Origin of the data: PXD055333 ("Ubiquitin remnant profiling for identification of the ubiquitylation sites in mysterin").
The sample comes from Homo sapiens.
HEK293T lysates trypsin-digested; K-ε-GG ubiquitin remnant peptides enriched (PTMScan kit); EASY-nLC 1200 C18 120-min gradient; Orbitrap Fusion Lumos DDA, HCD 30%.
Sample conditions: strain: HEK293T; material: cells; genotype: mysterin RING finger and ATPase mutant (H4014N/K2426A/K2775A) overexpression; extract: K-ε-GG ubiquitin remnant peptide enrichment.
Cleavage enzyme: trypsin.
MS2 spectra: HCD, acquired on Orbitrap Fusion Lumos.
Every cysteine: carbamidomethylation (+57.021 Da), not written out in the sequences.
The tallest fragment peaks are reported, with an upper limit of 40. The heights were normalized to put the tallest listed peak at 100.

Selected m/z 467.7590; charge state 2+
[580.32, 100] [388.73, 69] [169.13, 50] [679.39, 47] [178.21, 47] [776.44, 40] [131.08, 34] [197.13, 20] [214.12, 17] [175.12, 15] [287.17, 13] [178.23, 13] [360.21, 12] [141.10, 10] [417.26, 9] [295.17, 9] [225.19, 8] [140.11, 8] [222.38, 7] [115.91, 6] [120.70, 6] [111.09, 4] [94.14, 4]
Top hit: SAPVYK[+114.0429]R
Estimated confidence: 99%
Mass error: +0.2 ppm
Cleavages seen: 5 of 6
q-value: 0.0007
Organism: Homo sapiens
Precursor neutral mass: 933.503 Da
Order not fixed by the main ion series: S1-A2
Assigned peaks:
580.32  y3
388.73  y5++
169.13  PV-CO internal
679.39  y4
776.44  y5
131.08  a2
197.13  PV internal
175.12  y1
417.26  y2